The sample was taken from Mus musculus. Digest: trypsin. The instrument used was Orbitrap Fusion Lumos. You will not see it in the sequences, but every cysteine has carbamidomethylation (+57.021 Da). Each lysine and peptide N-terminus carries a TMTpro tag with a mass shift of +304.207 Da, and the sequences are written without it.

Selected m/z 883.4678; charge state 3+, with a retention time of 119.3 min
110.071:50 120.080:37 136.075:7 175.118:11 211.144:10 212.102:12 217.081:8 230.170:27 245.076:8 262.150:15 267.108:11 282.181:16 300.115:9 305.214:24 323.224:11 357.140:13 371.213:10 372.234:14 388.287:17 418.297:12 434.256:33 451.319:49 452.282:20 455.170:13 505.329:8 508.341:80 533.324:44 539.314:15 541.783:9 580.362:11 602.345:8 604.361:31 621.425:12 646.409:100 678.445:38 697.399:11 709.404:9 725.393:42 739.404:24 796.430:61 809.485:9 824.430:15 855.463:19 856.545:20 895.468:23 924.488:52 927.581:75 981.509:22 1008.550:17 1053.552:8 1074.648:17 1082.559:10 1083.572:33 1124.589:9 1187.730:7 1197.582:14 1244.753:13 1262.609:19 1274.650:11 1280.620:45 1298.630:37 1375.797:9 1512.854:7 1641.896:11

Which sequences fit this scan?
FSWAQGTDTILADEMGLGK
Conf.: 99%

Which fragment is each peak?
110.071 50 ?
120.080 37 immonium F
136.075 7 ?
175.118 11 ?
211.144 10 ?
212.102 12 ?
217.081 8 ?
230.170 27 ?
245.076 8 ?
262.150 15 ?
267.108 11 ?
282.181 16 ?
300.115 9 ?
305.214 24 whole tag
323.224 11 ?
357.140 13 ?
371.213 10 ?
372.234 14 ?
388.287 17 ?
418.297 12 ?
434.256 33 ?
451.319 49 y1
452.282 20 b1
455.170 13 ?
505.329 8 ?
508.341 80 y2
533.324 44 ?
539.314 15 b2
541.783 9 ?
580.362 11 ?
602.345 8 ?
604.361 31 ?
621.425 12 y3
646.409 100 ?
678.445 38 y4
697.399 11 a3
709.404 9 ?
725.393 42 b3
739.404 24 ?
796.430 61 b4
809.485 9 y5
824.430 15 ?
855.463 19 ?
856.545 20 ?
895.468 23 ?
924.488 52 b5
927.581 75 ?
981.509 22 b6
1008.550 17 ?
1053.552 8 y7
1074.648 17 ?
1082.559 10 b7
1083.572 33 ?
1124.589 9 y8
1187.730 7 ?
1197.582 14 b8
1244.753 13 ?
1262.609 19 ?
1274.650 11 ?
1280.620 45 b9-H2O
1298.630 37 b9
1375.797 9 ?
1512.854 7 ?
1641.896 11 ?

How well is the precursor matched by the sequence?
Calculation gives m/z 883.4677, hence an error of +0.1 ppm.